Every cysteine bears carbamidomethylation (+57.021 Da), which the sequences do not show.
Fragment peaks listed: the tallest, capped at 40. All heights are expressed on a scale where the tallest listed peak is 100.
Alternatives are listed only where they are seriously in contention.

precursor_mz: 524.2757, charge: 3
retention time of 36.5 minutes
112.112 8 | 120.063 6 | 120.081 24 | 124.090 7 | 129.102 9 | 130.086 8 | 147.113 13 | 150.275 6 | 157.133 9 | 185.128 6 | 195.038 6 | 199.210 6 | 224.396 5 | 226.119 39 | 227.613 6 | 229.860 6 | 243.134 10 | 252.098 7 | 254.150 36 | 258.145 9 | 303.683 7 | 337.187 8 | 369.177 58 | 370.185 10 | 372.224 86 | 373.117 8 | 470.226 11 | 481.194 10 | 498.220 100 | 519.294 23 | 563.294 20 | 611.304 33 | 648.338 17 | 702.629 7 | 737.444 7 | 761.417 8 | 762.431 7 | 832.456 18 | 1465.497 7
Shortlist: {"[Delta:H(2)C(2)]-INDEIQALEFPQK": "90%"}
PTMs: an acetaldehyde adduct on the N-terminus; Calculated mass: 1569.8039 Da; Precursor mass error: +0.9 ppm; Cleavages seen: 10 of 12; Residues the ladder does not order: I1-N2, P11-Q12
Annotation:
498.220	b4
372.224	y3
369.177	b3
226.119	int. PQ
254.150	b2
611.304	b5
120.081	imm(F)
519.294	y4
832.456	y7
648.338	y5
147.113	y1
470.226	a4
243.134	int. EI
481.194	b4-17
157.133	int. AL-28
129.102	y1-18
258.145	y2-17
761.417	y6
130.086	y1-17
112.112	a1
185.128	int. AL

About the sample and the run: Cleavage enzyme: trypsin. Measurements were performed with Q Exactive as the instrument.